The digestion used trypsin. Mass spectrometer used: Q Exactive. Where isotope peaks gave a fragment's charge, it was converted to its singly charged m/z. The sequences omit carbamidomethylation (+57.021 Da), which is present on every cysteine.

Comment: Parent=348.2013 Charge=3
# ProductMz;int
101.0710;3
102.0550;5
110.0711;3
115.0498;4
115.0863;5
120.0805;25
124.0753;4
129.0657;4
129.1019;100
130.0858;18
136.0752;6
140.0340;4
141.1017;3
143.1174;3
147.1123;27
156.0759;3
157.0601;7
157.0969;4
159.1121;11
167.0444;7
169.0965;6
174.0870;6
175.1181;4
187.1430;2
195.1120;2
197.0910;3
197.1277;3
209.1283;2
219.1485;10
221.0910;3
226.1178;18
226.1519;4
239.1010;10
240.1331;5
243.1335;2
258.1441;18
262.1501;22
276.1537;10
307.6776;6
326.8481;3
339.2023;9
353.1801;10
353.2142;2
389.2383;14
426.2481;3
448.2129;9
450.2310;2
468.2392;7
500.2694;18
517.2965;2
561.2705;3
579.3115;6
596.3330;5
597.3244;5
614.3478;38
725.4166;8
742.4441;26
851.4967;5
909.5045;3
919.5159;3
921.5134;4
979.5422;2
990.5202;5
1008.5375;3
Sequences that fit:
1) NSVKPQLEK [very strong]
Modifications: none; Chemical formula: C45H79N13O15; Precursor mass error: +0.2 ppm; Share of listed intensity explained: 55%; Cleavages seen: 6 of 8; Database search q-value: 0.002; Residues whose order the peaks leave open: N1-V3
Peaks accounted for: 147.1123: y1, 276.1537: y2, 389.2383: y3, 517.2965: y4, 614.3478: y5, 307.6776: y5++, 742.4441: y6, 129.1019: y1-H2O, 130.0858: y1-NH3, 258.1441: y2-H2O, 500.2694: y4-NH3, 596.3330: y5-H2O, 597.3244: y5-NH3, 725.4166: y6-NH3, 174.0870: a2, 339.2023: internal PQL, 101.0710: imm Q, 102.0550: imm E